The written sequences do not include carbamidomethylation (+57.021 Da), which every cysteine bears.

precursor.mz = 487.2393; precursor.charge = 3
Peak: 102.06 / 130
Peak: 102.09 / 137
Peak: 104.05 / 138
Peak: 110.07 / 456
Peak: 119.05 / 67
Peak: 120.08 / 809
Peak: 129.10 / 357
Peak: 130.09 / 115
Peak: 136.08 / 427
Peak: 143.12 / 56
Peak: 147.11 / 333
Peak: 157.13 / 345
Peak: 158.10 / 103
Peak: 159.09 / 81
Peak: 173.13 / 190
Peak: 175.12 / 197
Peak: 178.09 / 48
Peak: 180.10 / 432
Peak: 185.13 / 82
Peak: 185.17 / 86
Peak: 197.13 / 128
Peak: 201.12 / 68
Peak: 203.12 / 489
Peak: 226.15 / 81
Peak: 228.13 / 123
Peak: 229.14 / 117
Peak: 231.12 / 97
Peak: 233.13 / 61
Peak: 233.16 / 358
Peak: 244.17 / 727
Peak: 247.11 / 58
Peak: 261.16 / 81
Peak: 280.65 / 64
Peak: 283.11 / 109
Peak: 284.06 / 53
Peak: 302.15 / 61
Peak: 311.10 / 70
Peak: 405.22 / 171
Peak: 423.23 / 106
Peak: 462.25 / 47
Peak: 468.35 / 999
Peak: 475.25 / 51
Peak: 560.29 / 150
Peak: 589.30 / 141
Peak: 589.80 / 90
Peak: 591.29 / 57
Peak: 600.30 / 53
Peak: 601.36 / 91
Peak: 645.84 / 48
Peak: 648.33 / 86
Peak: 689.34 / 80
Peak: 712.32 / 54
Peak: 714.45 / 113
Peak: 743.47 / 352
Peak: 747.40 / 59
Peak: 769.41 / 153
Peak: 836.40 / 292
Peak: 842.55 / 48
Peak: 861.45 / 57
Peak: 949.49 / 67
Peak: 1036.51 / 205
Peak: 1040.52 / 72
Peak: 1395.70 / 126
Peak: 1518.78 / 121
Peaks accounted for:
102.06	imm. E
104.05	imm. M
110.07	imm. H
120.08	imm. F
136.08	imm. Y
175.12	y_1
197.13	b_2-CH4SO
233.13	a_2
280.65	y_4^2
405.22	y_3-H2O
423.23	y_3
475.25	y_7^2
560.29	y_4
591.29	y_9-H2O^2
600.30	y_9^2
689.34	y_5
836.40	y_6
949.49	y_7
1036.51	y_8
Sequences that fit:
#1 IM(+15.99)YSIFEHTFR (confidence 99%)
Elemental formula: C68H98N16O18S
Matched intensity: 32%
Bond coverage: 8 of 10
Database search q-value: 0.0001
Taxon: Danio rerio
Order taken from the database: I1-M2, T9-F10

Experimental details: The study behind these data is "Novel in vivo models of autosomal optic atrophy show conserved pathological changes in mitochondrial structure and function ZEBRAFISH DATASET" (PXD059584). Organism: Danio rerio. Proteolytic enzyme: trypsin. These spectra were measured on Q Exactive. Peaks come from MaxQuant's processed lists, in which most multiply charged fragments are given as 1+.